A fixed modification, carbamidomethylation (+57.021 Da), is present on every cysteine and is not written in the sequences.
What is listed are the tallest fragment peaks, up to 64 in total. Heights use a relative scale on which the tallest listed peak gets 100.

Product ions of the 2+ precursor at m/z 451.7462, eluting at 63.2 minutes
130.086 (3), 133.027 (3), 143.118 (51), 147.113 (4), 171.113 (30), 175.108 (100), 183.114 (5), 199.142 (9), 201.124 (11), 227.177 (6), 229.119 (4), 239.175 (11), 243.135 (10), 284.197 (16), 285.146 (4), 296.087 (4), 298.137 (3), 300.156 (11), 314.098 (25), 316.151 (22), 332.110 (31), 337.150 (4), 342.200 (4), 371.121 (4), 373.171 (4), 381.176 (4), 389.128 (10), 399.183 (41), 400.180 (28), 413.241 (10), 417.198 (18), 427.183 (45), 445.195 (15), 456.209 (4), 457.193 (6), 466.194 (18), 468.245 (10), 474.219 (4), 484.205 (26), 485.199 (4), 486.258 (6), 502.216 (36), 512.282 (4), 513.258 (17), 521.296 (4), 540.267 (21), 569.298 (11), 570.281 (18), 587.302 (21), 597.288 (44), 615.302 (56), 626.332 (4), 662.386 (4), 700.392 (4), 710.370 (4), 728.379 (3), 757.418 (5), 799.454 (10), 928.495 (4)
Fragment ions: 175.108 [y2 +VG] | 332.110 [b3 +ESD] | 445.195 [b4 +I] | 615.302 [b6 +LG] | 728.379 [b7 +I] | 314.098 [b3-H2O] | 427.183 [b4-H2O] | 540.267 [b5-H2O] | 597.288 [b6-H2O] | 710.370 [b7-H2O] | 417.198 [a4] | 587.302 [a6] | 700.392 [a7] | 284.197 [ILG internal] | 316.151 [SDI internal] | 342.200 [DIL internal]
First choice: ESDILGIVG (prob. 0.95)
PTMs: none | Formula: C39H67N9O15 | Theoretical neutral mass: 901.4757 Da | Share of listed intensity explained: 48% | Precursor neutral mass: 901.478 Da | Residues whose order the peaks leave open: E1-D3, L5-G6, V8-G9

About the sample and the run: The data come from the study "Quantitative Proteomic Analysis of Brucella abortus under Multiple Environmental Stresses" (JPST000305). organism=Brucella abortus. Recorded for this sample: strain: 104-M; material: cells. Proteins were proteolysed with trypsin. The peptides were measured on Q Exactive.